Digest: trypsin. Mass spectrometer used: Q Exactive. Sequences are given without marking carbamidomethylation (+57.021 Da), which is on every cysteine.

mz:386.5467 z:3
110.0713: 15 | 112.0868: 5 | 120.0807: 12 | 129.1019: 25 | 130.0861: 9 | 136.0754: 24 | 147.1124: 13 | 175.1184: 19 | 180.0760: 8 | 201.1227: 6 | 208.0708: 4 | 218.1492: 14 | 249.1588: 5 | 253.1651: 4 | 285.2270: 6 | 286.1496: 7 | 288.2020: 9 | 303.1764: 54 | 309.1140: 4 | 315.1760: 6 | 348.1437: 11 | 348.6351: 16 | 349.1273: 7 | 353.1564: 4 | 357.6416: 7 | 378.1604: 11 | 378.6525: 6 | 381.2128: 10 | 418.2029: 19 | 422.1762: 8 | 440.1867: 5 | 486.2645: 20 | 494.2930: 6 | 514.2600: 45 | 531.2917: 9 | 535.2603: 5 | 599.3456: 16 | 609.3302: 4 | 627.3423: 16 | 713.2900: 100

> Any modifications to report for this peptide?
No.

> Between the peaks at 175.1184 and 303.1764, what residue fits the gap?
The separation is 128.0580, consistent with glutamine (Q) at residue mass 128.0586.

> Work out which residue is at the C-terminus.
Arginine, i.e. R.

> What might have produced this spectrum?
LRDELLDQR (99%)

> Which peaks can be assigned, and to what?
| m/z | ion |
|---|---|
| 112.0868 | immonium R-NH3 |
| 175.1184 | y1 |
| 253.1651 | b2-NH3 |
| 286.1496 | y2-NH3 |
| 303.1764 | y2 |
| 418.2029 | y3 |
| 486.2645 | a4 |
| 514.2600 | b4 |
| 531.2917 | y4 |
| 599.3456 | a5 |
| 609.3302 | b5-H2O |
| 627.3423 | b5 |
Looks chimeric with: TNHSIILYAK, 3+, precursor 387.22. Ions: y1 147.1124, y2 218.1492, b3 353.1564, y3 381.2128, b4 440.1867, y4 494.2930